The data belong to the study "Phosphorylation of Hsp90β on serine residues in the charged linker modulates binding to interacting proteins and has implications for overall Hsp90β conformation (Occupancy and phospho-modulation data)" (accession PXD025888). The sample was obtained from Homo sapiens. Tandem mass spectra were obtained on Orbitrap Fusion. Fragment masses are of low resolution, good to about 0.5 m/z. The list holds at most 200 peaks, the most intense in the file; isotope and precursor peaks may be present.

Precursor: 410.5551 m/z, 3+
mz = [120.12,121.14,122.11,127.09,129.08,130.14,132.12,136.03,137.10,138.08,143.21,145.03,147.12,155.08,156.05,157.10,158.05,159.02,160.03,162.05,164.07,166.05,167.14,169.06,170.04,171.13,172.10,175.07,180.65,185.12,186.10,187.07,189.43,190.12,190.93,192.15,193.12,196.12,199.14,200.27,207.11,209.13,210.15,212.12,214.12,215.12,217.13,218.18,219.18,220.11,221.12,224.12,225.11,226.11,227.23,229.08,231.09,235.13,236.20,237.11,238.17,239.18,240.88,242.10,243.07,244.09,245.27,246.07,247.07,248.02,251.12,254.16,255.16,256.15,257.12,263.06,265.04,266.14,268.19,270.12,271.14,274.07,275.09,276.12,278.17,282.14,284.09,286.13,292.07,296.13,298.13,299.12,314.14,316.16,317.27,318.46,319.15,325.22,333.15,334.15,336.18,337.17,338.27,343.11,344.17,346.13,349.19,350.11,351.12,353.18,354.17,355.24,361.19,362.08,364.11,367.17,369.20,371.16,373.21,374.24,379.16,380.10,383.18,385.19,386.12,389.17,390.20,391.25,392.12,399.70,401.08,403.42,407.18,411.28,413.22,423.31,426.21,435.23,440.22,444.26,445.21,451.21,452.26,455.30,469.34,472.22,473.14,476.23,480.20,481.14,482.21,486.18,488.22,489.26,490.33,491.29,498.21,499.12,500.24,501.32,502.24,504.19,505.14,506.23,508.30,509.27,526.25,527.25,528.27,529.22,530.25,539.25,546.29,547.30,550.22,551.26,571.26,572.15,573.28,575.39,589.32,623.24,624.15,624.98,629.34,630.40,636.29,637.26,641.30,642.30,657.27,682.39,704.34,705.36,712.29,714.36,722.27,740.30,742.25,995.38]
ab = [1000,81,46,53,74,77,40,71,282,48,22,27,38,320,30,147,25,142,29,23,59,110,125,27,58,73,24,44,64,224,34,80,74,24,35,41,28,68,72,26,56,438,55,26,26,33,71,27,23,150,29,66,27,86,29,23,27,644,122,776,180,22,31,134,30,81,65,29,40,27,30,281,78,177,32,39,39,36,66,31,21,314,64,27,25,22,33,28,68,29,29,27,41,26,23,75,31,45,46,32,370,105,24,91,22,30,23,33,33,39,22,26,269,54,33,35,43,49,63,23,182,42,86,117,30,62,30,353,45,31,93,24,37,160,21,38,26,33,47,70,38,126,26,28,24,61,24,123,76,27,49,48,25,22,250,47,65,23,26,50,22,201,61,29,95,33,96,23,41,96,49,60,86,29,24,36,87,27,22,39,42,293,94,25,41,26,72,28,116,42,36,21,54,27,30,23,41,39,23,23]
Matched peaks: 155.08 y1 | 254.16 y2 | 391.25 y3 | 490.33 y4 | 235.13 b2 | 379.16 b4 | 526.25 b5 | 641.30 b6 | 740.30 b7 | 137.10 y1-H2O | 274.07 b3-H2O | 361.19 b4-H2O | 623.24 b6-H2O | 529.22 b10-H2O(2+) | 120.12 imm. F | 362.08 b4-H2O+i | 380.10 b4+i | 392.12 y3+i | 491.29 y4+i | 527.25 b5+i | 624.15 b6-H2O+i | 642.30 b6+i
Sequence: HPGSFDVVHVK(+8.01) (confidence 99%)
Share of listed intensity explained: 32%; Backbone bonds with an ion: 8 of 10